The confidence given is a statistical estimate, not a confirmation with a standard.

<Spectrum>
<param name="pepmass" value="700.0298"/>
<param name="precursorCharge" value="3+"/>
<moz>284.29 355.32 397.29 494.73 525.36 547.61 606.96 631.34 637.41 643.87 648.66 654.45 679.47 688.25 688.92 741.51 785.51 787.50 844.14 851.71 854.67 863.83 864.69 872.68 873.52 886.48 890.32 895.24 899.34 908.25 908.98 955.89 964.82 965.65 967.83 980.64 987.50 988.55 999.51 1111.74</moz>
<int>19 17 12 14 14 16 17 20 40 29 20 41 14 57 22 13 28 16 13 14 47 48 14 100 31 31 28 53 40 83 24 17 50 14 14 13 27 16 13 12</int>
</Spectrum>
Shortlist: {"GLLAGESLLGSLTTMEQSYK": 0.99}
Elemental formula: C91H152N22O32S | Precursor error: +0.6 ppm | Cleavages seen: 13 of 19 | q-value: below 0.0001 | Measured neutral mass: 2097.068 Da | Order not fixed by the main ion series: G1-L2, E6-L8, G10-L12, Y19-K20
Peak labels:
397.29 → y3
525.36 → y4
654.45 → y5
785.51 → y6
886.48 → y7
987.50 → y8
679.47 → y12++
844.14 → y15++
872.68 → y16++
908.25 → y17++
964.82 → y18++
284.29 → b3
355.32 → b4
741.51 → b8
854.67 → b9
1111.74 → b12
606.96 → b13++
787.50 → b16++
851.71 → b17++
895.24 → b18++
637.41 → y5-NH3
980.64 → b11-H2O
547.61 → b12-H2O++
648.66 → b14-H2O++
988.55 → y8 M+1

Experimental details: The study's record names Bathymodiolus thermophilus and Bathymodiolus azoricus. Sample conditions: material: gill tissue. The peptides come from proteins digested with trypsin. MS2 resolution: low (0.5 m/z tolerance).